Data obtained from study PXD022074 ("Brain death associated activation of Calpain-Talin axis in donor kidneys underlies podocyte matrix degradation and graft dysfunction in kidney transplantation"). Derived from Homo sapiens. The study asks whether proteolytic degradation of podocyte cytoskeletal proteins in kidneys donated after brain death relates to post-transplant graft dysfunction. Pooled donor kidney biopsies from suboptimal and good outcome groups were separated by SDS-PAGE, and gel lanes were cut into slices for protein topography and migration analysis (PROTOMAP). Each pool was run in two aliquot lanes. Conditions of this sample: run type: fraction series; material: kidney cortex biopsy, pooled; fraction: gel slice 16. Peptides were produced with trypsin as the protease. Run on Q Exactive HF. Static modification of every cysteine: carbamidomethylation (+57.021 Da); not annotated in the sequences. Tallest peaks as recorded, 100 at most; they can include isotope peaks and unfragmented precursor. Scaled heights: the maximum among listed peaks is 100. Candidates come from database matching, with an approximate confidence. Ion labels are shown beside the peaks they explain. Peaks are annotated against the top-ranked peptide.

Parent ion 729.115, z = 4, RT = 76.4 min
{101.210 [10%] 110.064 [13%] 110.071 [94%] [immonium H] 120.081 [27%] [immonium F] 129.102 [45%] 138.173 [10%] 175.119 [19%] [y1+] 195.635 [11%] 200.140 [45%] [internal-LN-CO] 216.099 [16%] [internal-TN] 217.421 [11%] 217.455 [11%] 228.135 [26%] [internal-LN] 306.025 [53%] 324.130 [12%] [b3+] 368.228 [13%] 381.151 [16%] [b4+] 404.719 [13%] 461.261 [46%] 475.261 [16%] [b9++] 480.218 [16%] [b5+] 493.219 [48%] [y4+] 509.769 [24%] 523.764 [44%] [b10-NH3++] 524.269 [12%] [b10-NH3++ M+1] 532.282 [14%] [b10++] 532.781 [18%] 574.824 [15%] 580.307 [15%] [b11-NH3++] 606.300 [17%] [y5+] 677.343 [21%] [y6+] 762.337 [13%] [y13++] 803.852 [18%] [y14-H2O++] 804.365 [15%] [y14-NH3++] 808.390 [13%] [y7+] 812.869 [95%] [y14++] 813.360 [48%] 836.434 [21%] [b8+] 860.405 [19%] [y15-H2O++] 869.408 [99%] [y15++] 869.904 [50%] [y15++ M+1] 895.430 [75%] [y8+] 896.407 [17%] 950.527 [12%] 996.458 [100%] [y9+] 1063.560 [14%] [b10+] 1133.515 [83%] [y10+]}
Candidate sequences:
#1 GEHGVKEVLNILTNEFHTSMALTGCR	almost certain
Mods: only the fixed ones | Intensity explained: 74% | Cleavages seen: 17 of 25 | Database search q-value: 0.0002 | Taxon: Homo sapiens | Neutral mass: 2912.431 Da | Residues whose order the peaks leave open: G1-H3, K6-V8, N14-F16, T23-C25